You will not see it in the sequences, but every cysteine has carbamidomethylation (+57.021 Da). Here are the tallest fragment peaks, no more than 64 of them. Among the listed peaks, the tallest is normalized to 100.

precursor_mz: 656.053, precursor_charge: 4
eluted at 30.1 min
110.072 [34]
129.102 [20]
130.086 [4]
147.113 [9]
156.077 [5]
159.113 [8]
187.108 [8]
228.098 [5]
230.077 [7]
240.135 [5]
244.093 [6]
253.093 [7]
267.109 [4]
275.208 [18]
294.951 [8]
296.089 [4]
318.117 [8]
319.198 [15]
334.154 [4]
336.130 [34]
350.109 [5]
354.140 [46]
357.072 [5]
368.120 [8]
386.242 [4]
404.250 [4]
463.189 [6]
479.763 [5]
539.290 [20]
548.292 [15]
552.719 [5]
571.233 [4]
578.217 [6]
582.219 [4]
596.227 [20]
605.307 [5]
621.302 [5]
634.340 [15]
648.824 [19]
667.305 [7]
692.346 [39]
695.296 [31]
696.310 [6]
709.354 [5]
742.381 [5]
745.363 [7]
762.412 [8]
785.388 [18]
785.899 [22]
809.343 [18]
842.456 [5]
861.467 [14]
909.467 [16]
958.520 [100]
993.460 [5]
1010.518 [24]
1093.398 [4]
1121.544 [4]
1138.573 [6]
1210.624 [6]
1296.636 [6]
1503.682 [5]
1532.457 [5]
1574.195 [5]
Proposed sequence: LDHDDVNDQSVSSAQTFQTEEKK
Conf.: 99%
Modifications: none; Calculated monoisotopic mass: 2620.1889 Da; Intensity explained: 49%; Bond coverage: 14 of 22; Source protein: Thyroid hormone receptor beta (THRB, P10828); Protein's organism: Homo sapiens; Observed mass: 2620.183 Da
Annotation: 110.072: immonium H | 129.102: y1-H2O | 130.086: y1-NH3 | 147.113: y1 | 159.113: internal SV-CO | 187.108: internal SV | 230.077: internal ND | 244.093: internal DQ | 253.093: internal DH | 275.208: y2 | 368.120: internal DHD | 386.242: y3-H2O | 404.250: y3 | 463.189: b4-H2O | 578.217: b5-H2O | 596.227: b5 | 605.307: y10++ | 634.340: y5 | 648.824: y11++ | 667.305: a6 | 692.346: y12++ | 695.296: b6 | 745.363: y6-NH3 | 785.388: y14++ | 809.343: b7 | 909.467: y7 | 1010.518: y8 | 1121.544: y9-NH3 | 1138.573: y9 | 1296.636: y11

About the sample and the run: The sample was taken from Homo sapiens. Note that fragmentation was by HCD.